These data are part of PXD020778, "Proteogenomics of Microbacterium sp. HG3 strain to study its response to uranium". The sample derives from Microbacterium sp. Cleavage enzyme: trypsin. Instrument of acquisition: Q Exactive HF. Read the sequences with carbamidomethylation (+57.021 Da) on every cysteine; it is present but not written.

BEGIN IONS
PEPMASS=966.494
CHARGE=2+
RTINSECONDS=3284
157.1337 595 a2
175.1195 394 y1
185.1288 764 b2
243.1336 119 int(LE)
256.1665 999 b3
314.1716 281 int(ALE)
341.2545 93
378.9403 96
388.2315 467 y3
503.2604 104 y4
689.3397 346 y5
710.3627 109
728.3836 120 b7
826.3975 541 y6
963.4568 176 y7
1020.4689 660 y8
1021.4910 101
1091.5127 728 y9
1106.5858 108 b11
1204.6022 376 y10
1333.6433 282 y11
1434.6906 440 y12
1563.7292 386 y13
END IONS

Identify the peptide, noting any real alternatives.
AIALETELAGHHWDNVR (99%)

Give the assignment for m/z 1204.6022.
The ion y10 gives the peak at m/z 1204.6022; it corresponds to the last 10 residues (LAGHHWDNVR), charge 1+.

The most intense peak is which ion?
m/z 256.1665 corresponds to b3, i.e. the first 3 residues (AIA), charge 1+.

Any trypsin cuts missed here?
No missed cleavages.

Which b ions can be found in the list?
b2, b3, b7 and b11.